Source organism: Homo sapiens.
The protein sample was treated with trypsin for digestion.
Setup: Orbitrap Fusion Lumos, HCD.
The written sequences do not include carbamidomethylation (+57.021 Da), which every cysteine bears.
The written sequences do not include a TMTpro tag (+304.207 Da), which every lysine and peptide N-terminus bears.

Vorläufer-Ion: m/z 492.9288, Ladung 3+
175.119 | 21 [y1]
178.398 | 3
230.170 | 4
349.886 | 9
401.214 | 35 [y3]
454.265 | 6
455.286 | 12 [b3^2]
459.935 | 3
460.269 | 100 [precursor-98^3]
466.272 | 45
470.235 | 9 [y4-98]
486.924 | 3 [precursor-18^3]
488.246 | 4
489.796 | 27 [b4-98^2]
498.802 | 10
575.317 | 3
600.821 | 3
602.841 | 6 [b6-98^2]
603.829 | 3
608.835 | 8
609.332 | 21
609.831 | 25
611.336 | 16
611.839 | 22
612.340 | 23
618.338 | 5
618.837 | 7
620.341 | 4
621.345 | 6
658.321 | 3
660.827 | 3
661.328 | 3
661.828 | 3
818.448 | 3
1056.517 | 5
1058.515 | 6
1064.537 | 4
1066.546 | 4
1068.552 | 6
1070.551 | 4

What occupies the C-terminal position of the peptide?
R (arginine).

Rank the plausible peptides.
KGDS[Phospho]PER
Estimated probability: 95%

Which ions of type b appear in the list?
b3.